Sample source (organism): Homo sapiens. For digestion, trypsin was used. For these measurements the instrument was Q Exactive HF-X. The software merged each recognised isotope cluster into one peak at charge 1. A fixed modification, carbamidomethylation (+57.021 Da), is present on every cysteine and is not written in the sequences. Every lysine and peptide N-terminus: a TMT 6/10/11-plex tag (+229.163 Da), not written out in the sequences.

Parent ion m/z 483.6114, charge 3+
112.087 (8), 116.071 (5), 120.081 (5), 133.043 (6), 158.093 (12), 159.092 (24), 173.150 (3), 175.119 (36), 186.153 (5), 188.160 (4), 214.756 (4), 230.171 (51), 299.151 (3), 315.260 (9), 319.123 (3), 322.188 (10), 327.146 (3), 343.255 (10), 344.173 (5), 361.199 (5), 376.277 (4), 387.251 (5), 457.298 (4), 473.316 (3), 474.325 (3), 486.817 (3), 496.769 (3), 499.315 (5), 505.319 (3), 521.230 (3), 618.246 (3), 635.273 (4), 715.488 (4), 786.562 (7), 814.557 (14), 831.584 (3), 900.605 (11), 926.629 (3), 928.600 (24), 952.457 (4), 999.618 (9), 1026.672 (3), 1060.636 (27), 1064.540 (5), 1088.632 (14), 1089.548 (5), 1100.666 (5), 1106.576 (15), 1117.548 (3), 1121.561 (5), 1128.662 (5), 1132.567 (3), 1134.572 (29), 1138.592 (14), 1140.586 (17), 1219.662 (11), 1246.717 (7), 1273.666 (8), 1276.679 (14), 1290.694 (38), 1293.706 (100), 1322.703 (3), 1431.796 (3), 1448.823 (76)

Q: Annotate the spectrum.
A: 175.12: y1, 361.20: y2, 521.23: y3, 635.27: y4, 496.77: y5^2, 1106.58: y6, 343.26: b1, 457.30: b2, 814.56: b3, 928.60: b4, 1088.63: b5, 158.09: y1-17, 344.17: y2-17, 618.25: y4-17, 1089.55: y6-17, 315.26: a1, 786.56: a3, 900.61: a4, 1060.64: a5, 1448.82: prec, 112.09: imm(R-17), 133.04: imm(C(cam)), 159.09: imm(W), 230.17: whole tag

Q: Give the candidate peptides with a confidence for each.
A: INKNCWR, confident

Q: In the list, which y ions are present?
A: y1, y2, y3, y4, y5 and y6.

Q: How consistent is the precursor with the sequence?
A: The deviation from the calculated m/z of 483.6114 is 0.0 ppm.

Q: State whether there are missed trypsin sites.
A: Cleavage did not occur after K3; the total is 1.